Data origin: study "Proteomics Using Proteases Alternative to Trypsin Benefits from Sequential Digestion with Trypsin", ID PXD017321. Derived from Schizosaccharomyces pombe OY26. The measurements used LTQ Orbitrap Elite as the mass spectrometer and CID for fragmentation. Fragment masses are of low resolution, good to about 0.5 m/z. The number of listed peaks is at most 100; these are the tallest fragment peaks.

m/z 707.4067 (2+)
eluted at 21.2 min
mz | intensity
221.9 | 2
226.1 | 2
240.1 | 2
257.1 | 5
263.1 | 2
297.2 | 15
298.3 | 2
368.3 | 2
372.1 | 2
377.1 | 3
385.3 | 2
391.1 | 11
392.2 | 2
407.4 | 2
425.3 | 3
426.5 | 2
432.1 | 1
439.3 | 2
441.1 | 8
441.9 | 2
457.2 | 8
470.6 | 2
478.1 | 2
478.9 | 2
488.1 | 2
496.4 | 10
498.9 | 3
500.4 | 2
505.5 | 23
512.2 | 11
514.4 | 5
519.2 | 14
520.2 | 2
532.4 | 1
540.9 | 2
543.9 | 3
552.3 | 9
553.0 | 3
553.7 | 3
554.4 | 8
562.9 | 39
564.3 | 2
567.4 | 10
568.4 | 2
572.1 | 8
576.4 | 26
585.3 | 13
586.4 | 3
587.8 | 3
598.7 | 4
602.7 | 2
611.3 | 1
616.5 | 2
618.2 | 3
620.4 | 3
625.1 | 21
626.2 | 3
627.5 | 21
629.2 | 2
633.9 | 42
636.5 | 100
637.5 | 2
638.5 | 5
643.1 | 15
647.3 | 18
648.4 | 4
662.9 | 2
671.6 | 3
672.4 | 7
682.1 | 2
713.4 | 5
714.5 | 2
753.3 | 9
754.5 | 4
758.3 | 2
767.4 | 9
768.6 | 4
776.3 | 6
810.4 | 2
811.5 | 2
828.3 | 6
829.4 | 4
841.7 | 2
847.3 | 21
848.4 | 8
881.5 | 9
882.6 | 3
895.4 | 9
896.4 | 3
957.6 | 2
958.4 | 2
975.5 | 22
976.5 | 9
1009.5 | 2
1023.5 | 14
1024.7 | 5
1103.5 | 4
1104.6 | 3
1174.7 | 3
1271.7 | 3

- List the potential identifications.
  * AAPAKKAEKKKDE [99%]

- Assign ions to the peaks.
  391.1 [y3] | 392.2 [y3 iso1] | 512.2 [b10²⁺] | 519.2 [y4] | 520.2 [y4 iso1] | 552.3 [y9²⁺] | 567.4 [b6] | 568.4 [b6 iso1] | 576.4 [b11²⁺] | 587.8 [y10²⁺] | 620.4 [b7-H2O] | 627.5 [y11-H2O²⁺] | 633.9 [b12²⁺] | 636.5 [y11²⁺] | 647.3 [y5] | 648.4 [y5 iso1] | 758.3 [y6-H2O] | 767.4 [b8] | 776.3 [y6] | 847.3 [y7] | 848.4 [y7 iso1] | 895.4 [b9] | 896.4 [b9 iso1] | 975.5 [y8] | 976.5 [y8 iso1] | 1023.5 [b10] | 1103.5 [y9] | 1104.6 [y9 iso1] | 1174.7 [y10] | 1271.7 [y11]

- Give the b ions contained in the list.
  b6, b8, b9, b10, b11 and b12.

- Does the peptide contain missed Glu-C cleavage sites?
  1 skipped, after E8.

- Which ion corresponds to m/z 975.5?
  The peak at m/z 975.5 belongs to y8, i.e. the last 8 residues (KAEKKKDE), charge 1+.

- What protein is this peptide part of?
  Elongation factor 1-gamma (tef3, P40921), residues 222 to 234.